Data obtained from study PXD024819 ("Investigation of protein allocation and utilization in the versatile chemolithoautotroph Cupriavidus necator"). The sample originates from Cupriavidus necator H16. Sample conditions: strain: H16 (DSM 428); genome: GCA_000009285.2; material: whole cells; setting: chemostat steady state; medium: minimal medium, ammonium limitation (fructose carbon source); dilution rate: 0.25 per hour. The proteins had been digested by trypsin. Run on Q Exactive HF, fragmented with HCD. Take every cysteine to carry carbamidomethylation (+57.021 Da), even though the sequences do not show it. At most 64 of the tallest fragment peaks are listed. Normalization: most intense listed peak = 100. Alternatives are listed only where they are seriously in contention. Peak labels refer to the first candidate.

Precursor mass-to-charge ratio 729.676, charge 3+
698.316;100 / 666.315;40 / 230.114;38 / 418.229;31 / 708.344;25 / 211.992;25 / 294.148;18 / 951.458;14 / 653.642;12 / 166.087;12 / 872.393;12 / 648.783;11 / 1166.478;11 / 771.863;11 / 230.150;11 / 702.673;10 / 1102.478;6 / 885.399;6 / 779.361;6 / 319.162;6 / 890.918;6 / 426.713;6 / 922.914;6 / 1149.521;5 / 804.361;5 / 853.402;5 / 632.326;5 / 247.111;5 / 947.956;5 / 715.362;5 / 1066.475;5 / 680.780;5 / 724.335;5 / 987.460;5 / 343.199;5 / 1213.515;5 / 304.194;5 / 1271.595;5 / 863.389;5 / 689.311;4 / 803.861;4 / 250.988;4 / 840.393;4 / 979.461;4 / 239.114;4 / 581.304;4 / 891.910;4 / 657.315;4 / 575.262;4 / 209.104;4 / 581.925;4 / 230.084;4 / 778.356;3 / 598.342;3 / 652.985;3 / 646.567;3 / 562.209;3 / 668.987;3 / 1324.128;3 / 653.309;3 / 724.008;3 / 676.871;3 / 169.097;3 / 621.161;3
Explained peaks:
  230.114 b2
  418.229 y4
  708.344 parent-CH4SO+++
  872.393 y16++
  771.863 y15-CH4SO++
  885.399 b16++
  779.361 y7
  319.162 y3
  890.918 y17-CH4SO++
  922.914 y17++
  804.361 y15++ iso1
  632.326 y6
  715.362 y7-CH4SO
  724.335 parent-NH3+++ iso1
  987.460 y9
  343.199 b3
  1271.595 b12
  863.389 y16-H2O++
  803.861 y15++
  840.393 y16-CH4SO++
  979.461 y18++
  581.304 b5
  778.356 b14++
  653.309 y18+++
  724.008 parent-NH3+++
Putative peptide: TQLTHFDTAGQAHM[+15.9949]VDVGDK (firm, 99%)
Chemical formula: C92H143N27O33S | Intensity explained: 36% | Cleavages seen: 10 of 19 | Protein: Cyclic pyranopterin monophosphate synthase (moaC, Q0KE68) | Species: Cupriavidus necator | Order taken from the database: T1-Q2, F6-Q11, V15-D16, G18-K20